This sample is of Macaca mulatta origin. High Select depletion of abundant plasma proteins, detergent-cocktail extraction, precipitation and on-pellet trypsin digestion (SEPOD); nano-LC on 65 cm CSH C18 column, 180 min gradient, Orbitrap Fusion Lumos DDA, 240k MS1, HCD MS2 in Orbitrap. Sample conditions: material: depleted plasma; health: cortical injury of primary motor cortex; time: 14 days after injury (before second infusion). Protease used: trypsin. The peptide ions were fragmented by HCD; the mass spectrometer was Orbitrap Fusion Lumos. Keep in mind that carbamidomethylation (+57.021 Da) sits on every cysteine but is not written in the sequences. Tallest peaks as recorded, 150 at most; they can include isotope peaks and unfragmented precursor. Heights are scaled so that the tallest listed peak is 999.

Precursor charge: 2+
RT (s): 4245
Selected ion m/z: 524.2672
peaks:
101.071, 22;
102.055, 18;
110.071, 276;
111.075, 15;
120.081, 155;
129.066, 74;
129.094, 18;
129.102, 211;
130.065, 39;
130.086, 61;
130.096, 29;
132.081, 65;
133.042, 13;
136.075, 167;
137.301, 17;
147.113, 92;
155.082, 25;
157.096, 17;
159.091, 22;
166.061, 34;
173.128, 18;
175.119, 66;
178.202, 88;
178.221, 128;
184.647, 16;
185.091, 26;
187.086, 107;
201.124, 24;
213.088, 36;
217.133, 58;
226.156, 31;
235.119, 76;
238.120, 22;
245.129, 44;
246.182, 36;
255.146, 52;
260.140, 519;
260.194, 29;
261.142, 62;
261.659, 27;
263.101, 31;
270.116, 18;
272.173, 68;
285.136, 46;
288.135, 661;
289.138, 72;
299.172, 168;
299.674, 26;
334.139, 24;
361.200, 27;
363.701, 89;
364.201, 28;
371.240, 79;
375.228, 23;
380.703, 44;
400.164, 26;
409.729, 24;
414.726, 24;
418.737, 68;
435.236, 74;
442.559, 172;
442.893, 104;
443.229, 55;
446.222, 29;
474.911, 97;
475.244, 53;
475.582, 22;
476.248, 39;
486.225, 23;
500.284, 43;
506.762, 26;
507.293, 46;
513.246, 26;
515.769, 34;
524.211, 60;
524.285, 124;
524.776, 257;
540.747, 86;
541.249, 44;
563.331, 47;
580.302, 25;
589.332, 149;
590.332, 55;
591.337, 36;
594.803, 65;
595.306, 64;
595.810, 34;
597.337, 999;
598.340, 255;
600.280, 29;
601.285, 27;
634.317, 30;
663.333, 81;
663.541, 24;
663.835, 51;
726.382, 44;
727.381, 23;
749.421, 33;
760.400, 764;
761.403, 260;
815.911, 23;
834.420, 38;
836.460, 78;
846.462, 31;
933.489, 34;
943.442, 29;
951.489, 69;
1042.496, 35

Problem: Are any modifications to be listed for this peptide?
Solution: No, nothing to report.

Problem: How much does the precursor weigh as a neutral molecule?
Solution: Using (m/z − 1.00728) × 2, the mass is 1046.520 Da.

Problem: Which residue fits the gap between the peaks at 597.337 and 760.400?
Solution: With a residue mass of 163.063, tyrosine (Y) matches the gap of 163.063.

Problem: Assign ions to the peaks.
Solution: 597.34 is y5; 760.40 is y6; 288.14 is b2; 260.14 is a2; 761.40 is y6 iso1; 598.34 is y5 iso1; 299.17 is y5²⁺; 136.08 is immonium Y; 371.24 is y3; 289.14 is b2 iso1; 272.17 is y2; 175.12 is y1; 261.14 is a2 iso1; 255.15 is y2-NH3; 380.70 is y6²⁺; 500.28 is y4; 299.67 is y5²⁺ iso1; 159.09 is immonium W; 102.06 is immonium E

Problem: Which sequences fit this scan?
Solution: TWYPEVPR (firm, 99%)

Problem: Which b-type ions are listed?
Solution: b2.